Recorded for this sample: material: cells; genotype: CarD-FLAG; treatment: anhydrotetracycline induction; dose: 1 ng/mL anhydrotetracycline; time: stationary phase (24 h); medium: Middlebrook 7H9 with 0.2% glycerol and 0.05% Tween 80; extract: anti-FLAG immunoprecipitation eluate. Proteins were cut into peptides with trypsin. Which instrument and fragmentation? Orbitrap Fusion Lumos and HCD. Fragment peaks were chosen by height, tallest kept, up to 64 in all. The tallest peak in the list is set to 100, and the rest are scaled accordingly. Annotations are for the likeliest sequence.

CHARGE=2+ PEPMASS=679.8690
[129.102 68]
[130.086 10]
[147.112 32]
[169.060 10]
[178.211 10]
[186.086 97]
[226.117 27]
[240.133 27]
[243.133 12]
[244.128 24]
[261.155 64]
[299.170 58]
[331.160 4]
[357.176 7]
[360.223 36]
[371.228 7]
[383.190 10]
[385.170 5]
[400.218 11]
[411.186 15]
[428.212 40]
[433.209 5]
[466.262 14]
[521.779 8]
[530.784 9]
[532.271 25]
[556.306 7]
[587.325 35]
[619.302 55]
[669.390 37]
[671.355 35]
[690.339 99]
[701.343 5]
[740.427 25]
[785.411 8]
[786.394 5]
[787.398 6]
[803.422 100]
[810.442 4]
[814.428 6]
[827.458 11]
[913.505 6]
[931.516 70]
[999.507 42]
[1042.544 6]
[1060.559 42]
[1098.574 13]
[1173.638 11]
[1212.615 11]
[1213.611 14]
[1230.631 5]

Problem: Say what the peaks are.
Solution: 147.112 y1 +K; 261.155 y2 +N; 360.223 y3 +V; 532.271 y5 +GD; 619.302 y6 +S; 690.339 y7 +A; 803.422 y8 +L; 931.516 y9 +K; 466.262 y9 2+; 1060.559 y10 +E; 530.784 y10 2+; 1173.638 y11 +L; 587.325 y11 2+; 186.086 b2 +AN; 299.170 b3 +L; 428.212 b4 +E; 556.306 b5 +K; 669.390 b6 +L; 740.427 b7 +A; 827.458 b8 +S; 999.507 b10 +GD; 1098.574 b11 +V; 1212.615 b12 +N; 129.102 y1-H2O; 130.086 y1-NH3; 244.128 y2-NH3; 785.411 y8-H2O; 786.394 y8-NH3; 913.505 y9-H2O; 1042.544 y10-H2O; 521.779 y10-H2O 2+; 169.060 b2-NH3; 411.186 b4-NH3; 400.218 a4; 671.355 parent-NH3 2+; 243.133 LE internal; 357.176 NLE internal; 371.228 LEK internal; 1213.611 b12 iso1

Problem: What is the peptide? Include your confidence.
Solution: ANLEKLASGDVNK
Posterior probability: 99%
Other contenders: none